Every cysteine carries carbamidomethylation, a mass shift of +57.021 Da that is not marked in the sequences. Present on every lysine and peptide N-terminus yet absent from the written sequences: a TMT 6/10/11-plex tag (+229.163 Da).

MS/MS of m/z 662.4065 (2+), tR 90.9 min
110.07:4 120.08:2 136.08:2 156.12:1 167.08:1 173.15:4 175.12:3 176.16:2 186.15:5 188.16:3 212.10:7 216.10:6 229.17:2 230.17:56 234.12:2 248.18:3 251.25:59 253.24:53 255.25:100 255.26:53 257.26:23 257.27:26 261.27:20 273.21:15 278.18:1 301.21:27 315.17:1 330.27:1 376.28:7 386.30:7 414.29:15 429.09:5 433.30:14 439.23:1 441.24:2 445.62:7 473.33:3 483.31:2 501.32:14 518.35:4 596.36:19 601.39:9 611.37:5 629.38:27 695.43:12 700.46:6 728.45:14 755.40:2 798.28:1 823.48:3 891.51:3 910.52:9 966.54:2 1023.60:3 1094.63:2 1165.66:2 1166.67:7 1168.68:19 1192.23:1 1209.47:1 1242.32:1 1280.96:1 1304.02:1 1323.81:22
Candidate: ALSQVYGK (99%)
Modifications: only the fixed ones | Calculated monoisotopic mass: 1322.7964 Da | Matched intensity: 40% | Bonds covered: 7 of 7 | Protein: Kynurenine--oxoglutarate transaminase 3 (A0A3Q2EC41) | Species: Cyprinodon variegatus | Observed mass: 1322.798 Da | Stretches of unproven order: none
Peak annotations:
110.07 4 ?
120.08 2 ?
136.08 2 imm(Y)
156.12 1 ?
167.08 1 ?
173.15 4 ?
175.12 3 ?
176.16 2 ?
186.15 5 ?
188.16 3 ?
212.10 7 ?
216.10 6 ?
229.17 2 ?
230.17 56 cleaved tag
234.12 2 ?
248.18 3 ?
251.25 59 ?
253.24 53 ?
255.25 100 ?
255.26 53 ?
257.26 23 ?
257.27 26 ?
261.27 20 ?
273.21 15 a1
278.18 1 ?
301.21 27 b1
315.17 1 SQV internal
330.27 1 ?
376.28 7 y1
386.30 7 a2
414.29 15 b2
429.09 5 ?
433.30 14 y2
439.23 1 ?
441.24 2 ?
445.62 7 ?
473.33 3 a3
483.31 2 b3-18
501.32 14 b3
518.35 4 ?
596.36 19 y3
601.39 9 a4
611.37 5 b4-18
629.38 27 b4
695.43 12 y4
700.46 6 a5
728.45 14 b5
755.40 2 ?
798.28 1 ?
823.48 3 y5
891.51 3 b6
910.52 9 y6
966.54 2 ?
1023.60 3 y7
1094.63 2 ?
1165.66 2 ?
1166.67 7 ?
1168.68 19 ?
1192.23 1 ?
1209.47 1 ?
1242.32 1 ?
1280.96 1 ?
1304.02 1 ?
1323.81 22 precursor

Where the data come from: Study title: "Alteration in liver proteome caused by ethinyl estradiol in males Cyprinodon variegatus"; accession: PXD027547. Source organism: Cyprinodon variegatus. The sample: run type: fraction series; material: liver; sex: male; TMT mix: 5 ethinyl estradiol 100 ng/L pools and 5 solvent control (DMSO) pools; time: 7 days exposure. Peptides were produced with trypsin as the protease. Mass spectrometer: LTQ Orbitrap Elite.